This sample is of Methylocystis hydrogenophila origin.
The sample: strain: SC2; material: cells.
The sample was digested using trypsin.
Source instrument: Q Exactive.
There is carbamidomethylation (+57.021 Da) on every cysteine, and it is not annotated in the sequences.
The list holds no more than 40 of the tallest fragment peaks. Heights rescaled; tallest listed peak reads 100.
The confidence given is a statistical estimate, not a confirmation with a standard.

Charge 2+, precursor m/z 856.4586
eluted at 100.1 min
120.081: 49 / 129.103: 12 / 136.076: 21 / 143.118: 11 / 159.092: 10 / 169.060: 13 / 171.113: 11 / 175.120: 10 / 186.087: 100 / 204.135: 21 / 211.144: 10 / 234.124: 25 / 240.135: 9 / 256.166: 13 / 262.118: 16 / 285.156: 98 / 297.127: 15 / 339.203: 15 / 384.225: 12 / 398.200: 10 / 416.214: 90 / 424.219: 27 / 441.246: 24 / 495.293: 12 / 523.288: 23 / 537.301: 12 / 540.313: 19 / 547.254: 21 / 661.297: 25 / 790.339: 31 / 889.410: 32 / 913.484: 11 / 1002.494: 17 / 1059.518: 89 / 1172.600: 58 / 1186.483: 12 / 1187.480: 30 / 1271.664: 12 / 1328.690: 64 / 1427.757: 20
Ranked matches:
#1 ANVVGVLGLVENMPDGK	99%
Modified residues: none | Elemental formula: C74H126N20O24S | Precursor mass error: +3.0 ppm | Bond coverage: 13 of 16 | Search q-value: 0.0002 | Order not shown by the fragments: A1-N2, P14-D15, G16-K17
Marked peaks:
129.10  y1-H2O
143.12  internal-LG-CO
169.06  b2-NH3
171.11  internal-LG
186.09  b2
204.14  y2
256.17  internal-VVG
285.16  b3
384.23  b4
398.20  y4-H2O
416.21  y4
424.22  b5-NH3
441.25  b5
523.29  b6-NH3
540.31  b6
547.25  y5
661.30  y6
790.34  y7
889.41  y8
1002.49  y9
1059.52  y10
1172.60  y11
1271.66  y12
1328.69  y13
1427.76  y14